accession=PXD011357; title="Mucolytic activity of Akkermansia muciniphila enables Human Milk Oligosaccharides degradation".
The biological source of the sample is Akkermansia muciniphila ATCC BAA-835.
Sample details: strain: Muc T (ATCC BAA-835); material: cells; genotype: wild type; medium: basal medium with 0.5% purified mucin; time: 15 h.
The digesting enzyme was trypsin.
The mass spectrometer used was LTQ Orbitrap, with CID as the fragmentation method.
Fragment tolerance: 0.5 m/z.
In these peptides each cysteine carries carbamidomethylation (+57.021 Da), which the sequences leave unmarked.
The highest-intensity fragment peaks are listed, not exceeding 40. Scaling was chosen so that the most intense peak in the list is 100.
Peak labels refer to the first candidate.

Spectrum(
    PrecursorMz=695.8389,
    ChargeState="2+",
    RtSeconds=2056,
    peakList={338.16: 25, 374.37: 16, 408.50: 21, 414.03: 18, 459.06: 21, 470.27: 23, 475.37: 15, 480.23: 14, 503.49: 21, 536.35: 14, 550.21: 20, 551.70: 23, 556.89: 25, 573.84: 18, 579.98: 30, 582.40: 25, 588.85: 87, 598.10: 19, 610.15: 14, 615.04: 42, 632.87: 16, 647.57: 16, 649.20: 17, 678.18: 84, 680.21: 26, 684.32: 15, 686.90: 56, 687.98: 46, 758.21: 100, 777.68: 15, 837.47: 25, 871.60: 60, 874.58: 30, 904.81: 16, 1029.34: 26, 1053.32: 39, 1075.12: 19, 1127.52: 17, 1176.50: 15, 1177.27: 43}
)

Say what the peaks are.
{"y2": 338.16, "y6": 758.21, "y7": 871.60, "y9": 1029.34, "y10": 1176.50, "y10^2": 588.85, "b8": 837.47, "b10": 1053.32, "precursor-H2O^2": 686.90}

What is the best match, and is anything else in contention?
TIFGTLGM[Oxidation]TDYR (very strong)

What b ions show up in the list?
b8 and b10.

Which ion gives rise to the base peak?
mz=758.21; ion=y6; description=the last 6 residues (GMTDYR), charge 1+

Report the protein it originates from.
Threonine--tRNA ligase (thrS, B2UMJ4), residues 392 to 403.

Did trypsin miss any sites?
No site was missed.